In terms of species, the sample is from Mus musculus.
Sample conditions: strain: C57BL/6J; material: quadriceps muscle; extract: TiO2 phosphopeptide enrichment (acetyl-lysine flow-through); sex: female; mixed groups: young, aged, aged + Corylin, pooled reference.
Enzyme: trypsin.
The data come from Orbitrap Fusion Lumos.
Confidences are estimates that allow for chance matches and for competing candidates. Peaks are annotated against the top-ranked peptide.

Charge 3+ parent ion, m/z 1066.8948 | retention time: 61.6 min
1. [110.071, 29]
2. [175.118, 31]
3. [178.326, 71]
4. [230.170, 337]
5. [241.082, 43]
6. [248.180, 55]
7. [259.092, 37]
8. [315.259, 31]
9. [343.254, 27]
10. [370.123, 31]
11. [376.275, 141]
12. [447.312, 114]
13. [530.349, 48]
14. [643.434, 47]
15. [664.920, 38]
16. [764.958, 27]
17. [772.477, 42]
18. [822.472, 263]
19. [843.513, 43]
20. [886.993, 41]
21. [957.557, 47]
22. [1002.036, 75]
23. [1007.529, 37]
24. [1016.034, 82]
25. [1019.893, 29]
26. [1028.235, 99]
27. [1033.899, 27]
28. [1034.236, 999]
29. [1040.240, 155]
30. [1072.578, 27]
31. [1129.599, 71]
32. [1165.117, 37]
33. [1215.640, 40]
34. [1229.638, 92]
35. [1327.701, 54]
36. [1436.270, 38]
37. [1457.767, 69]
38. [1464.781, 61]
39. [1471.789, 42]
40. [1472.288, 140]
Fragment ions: 376.275 y1 +K[+229.1629], 447.312 y2 +A, 343.254 b1 +[+229.1629]-I, 664.920 b7(2+), 764.958 b9(2+) +AE, 822.472 b10(2+) +D, 886.993 b11(2+) +E, 1016.034 b13(2+) +EE, 1072.578 b14(2+) +I, 1129.599 b15(2+) +N, 1165.117 b16(2+) +A, 1229.638 b17(2+) +E, 530.349 y3-98, 643.434 y4-98, 772.477 y5-98, 843.513 y6-98, 957.557 y7-98, 1457.767 y11-98, 1007.529 b13-17(2+), 1327.701 b19-98(2+), 315.259 a1, 1034.236 p-98(3+), 241.082 int EE-18, 259.092 int EE, 230.170 cleaved tag
Proposed sequence: [+229.1629]-IK[+229.1629]ELTERAEDEEEINAELT[+79.9663]AK[+229.1629]
ID confidence: almost certain, 99%
Modifications: a TMT 6/10/11-plex tag on the N-terminus, a TMT 6/10/11-plex tag on K2, phosphorylation on T19 and a TMT 6/10/11-plex tag on K21
Monoisotopic mass: 3197.6677 Da
Precursor error: -1.6 ppm
Explained intensity: 75%
Source protein: Myosin-4 (Myh4, Q5SX39)
Location: 923-943
Organism: Mus musculus